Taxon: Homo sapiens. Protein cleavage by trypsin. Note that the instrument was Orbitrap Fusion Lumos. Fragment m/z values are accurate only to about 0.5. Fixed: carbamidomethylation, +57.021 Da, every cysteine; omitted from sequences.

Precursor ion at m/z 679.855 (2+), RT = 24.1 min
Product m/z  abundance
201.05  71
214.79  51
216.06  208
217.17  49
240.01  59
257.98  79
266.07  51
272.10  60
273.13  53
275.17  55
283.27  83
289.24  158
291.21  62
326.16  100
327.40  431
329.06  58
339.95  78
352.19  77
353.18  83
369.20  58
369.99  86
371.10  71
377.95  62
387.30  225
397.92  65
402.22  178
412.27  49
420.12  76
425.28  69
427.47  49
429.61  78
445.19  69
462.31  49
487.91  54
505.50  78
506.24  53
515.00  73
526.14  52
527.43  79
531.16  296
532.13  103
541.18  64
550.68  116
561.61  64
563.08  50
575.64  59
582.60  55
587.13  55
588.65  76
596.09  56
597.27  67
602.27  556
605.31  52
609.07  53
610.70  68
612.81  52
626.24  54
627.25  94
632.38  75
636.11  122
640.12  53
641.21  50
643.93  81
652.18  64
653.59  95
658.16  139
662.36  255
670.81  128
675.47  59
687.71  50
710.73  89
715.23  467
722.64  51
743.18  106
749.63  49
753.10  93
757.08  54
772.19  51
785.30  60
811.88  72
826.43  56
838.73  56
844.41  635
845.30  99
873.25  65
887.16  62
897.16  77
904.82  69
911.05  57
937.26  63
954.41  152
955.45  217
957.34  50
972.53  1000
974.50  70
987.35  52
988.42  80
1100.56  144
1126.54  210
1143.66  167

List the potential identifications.
ADAETRLAEVQR
Estimated probability: 99%
Alternatives: none close

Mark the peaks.
- 972.53: y(8)
- 602.27: y(5)
- 715.23: y(6)
- 531.16: y(4)
- 387.30: b(4)
- 955.45: y(8)-NH3
- 402.22: y(3)
- 670.81: precursor-H2O++
- 532.13: y(4) M+1
- 627.25: b(6)-NH3
- 257.98: b(3)
- 240.01: b(3)-H2O
- 369.20: b(4)-H2O
- 626.24: b(6)-H2O
- 957.34: b(9)

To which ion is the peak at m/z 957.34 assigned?
The peak at m/z 957.34 is b(9): the first 9 residues (ADAETRLAE), charge 1+.